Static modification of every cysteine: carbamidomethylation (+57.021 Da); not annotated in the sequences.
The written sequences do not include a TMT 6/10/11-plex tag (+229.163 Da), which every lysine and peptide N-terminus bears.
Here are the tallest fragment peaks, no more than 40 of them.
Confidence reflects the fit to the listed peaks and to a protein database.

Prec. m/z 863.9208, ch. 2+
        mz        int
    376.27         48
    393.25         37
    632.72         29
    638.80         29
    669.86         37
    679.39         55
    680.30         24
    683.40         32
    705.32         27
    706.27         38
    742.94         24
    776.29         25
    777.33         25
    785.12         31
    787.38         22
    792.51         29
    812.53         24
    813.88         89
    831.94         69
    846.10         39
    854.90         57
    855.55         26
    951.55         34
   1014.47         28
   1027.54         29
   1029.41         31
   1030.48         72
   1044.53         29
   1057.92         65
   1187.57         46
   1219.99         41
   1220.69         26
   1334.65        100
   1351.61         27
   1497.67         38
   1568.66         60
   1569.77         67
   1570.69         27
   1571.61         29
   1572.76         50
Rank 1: YFCSQECFK (confident)
PTMs: only the fixed ones
Molecular formula: C72[13C]8H117N15[15N]2O21S2
Share of listed intensity explained: 28%
Bonds covered: 7 of 8
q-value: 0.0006
Taxon: Homo sapiens
Measured neutral mass: 1725.827 Da
Order not shown by the fragments: C7-F8
Peak labels:
ion	m/z
y1	376.27
y3	683.40
y4	812.53
y6	1027.54
y7	1187.57
y8	1334.65
b1	393.25
b4	787.38
b6	1044.53
b8	1351.61
prec-H2O++	854.90

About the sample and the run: Source organism: Homo sapiens. Sample conditions: run type: fraction series; strain: Jurkat; material: cells; health: T-cell acute lymphoblastic leukemia cell line; time: 4 hours; tmt channels: vehicle (DMSO) x3, ALV1 1 µM, ALV2 1 µM; fraction: 7. The sample was digested using trypsin. Setup: Orbitrap Fusion Lumos, CID. Fragments were measured at unit resolution, so match them within 0.5 m/z.